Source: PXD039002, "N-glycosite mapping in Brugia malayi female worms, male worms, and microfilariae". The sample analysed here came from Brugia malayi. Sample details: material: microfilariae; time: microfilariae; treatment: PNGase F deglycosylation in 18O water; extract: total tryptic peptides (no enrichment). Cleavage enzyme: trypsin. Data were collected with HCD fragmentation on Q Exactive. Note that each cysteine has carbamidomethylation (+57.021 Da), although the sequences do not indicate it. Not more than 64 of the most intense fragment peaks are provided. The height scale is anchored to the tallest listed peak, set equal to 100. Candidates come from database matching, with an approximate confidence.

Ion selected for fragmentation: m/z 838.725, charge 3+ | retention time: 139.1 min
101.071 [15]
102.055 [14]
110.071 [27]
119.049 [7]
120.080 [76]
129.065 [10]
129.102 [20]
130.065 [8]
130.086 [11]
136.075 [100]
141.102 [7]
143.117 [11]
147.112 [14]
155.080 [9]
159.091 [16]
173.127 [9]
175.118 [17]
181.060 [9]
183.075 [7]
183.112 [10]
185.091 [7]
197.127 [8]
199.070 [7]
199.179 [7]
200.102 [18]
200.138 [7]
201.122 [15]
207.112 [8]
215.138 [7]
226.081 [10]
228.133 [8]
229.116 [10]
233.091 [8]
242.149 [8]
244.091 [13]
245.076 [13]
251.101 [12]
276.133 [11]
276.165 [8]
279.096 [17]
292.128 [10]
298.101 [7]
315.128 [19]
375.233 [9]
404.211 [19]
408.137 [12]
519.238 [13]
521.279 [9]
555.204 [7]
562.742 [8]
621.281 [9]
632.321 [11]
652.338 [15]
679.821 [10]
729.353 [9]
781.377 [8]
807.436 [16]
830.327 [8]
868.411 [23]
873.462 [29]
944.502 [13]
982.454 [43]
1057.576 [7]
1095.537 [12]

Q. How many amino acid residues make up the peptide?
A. Residue count: 20.

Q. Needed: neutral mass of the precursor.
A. First m/z − 1.00728, then × 3: 2513.153 Da.

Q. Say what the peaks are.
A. 136.075 is immonium Y; 120.080 is immonium F; 982.454 is y8+; 868.411 is y7+; 279.096 is b2+; 175.118 is y1+; 652.338 is y5+; 101.071 is immonium Q; 201.122 is internal VT; 102.055 is immonium E; 245.076 is internal DE; 244.091 is internal EN; 408.137 is b3+; 251.101 is a2+; 1095.537 is y9+; 276.133 is internal FQ; 292.128 is internal YQ; 226.081 is internal EN-H2O; 183.112 is internal VT-H2O; 375.233 is y3+; 173.127 is internal VT-CO; 830.327 is b6+; 781.377 is y6+; 276.165 is y2+; 228.133 is internal NL; 200.138 is internal NL-CO; 555.204 is b4+

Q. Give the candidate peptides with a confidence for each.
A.
#1 YDEFFQAYQNLLNSENYVTR (confident, 99%)
Apparently also in the isolation window: AQDIEAGDGTTTVVVIAGALLDGAEK, charge 3, m/z 838.77; its peaks: 147.112 is y1+; 200.102 is b2+; 315.128 is b3+; 404.211 is y4+; 519.238 is y5+; 632.321 is y6+; 873.462 is y9+; 944.502 is y10+; 1057.576 is y11+